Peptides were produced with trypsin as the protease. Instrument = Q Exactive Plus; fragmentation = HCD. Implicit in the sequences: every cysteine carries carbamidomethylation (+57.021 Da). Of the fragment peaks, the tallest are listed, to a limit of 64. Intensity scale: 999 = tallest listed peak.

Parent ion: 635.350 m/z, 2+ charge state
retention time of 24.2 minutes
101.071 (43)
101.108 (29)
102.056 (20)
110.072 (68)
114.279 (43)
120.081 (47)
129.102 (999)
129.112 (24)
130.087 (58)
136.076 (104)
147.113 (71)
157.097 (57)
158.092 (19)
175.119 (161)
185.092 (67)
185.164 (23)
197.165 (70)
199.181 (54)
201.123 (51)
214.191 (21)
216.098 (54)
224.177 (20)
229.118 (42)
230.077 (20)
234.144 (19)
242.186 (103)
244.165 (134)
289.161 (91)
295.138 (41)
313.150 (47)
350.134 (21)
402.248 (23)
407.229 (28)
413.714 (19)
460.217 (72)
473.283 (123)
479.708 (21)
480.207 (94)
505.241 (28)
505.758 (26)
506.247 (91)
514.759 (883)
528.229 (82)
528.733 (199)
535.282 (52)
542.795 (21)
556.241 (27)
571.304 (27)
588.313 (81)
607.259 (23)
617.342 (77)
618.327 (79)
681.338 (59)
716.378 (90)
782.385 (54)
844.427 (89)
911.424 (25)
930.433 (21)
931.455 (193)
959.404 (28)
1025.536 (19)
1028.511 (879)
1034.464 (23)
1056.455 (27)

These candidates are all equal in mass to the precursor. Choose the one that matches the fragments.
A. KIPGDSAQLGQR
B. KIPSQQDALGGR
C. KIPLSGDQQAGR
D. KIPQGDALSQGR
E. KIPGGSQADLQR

KIPSQQDALGGR, candidate B. Matched b and y ions stand at 7 for A, 12 for B, 6 for C, 6 for D and 6 for E.

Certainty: very high
Marked peaks: 514.759 y10++; 1028.511 y10; 931.455 y9; 175.119 y1; 473.283 y5; 242.186 b2; 289.161 y3; 506.247 y10-NH3++; 716.378 y7; 844.427 y8; 588.313 y6; 185.092 internal PS; 157.097 internal PS-CO; 216.098 internal SQ; 313.150 internal PSQ; 101.071 immonium Q; 295.138 internal PSQ-H2O; 101.108 a1; 571.304 y11++; 505.758 y10-H2O++; 129.112 immonium R; 402.248 y4; 214.191 a2; 224.177 b2-H2O; 158.092 y1-NH3; 413.714 y8-H2O++